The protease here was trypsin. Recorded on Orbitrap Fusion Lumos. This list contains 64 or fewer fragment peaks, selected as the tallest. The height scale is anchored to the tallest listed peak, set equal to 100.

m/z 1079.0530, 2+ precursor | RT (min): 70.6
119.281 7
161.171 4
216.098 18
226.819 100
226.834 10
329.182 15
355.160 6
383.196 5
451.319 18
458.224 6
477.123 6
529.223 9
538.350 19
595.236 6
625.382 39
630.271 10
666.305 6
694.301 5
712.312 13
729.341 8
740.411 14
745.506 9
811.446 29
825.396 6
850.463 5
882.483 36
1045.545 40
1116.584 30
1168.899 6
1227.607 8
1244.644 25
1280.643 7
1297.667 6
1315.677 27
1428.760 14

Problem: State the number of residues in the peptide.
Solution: A total of 18 residues.

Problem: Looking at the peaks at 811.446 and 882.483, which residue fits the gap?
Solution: Observed difference: 71.037. Matching residue: alanine (A). Residue mass: 71.037.

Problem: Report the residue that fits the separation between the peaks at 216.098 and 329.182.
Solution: The observed gap, 113.084, agrees with the residue mass of leucine or isoleucine (L/I), 113.084.

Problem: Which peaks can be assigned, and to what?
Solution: 451.319 [y1+], 538.350 [y2+], 625.382 [y3+], 740.411 [y4+], 811.446 [y5+], 882.483 [y6+], 1045.545 [y7+], 1116.584 [y8+], 1244.644 [y9+], 1315.677 [y10+], 1428.760 [y11+], 216.098 [b2+], 329.182 [b3+], 458.224 [b4+], 630.271 [b6+], 729.341 [b7+], 1227.607 [y9-NH3+], 1297.667 [y10-H2O+], 712.312 [b7-NH3+], 825.396 [b8-NH3+]

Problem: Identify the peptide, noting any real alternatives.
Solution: TNLEGDVLAQAYAADSSK(+304.21) - 99%

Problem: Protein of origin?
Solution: Elongation factor Ts (tsf, P61331), residues 102 to 119.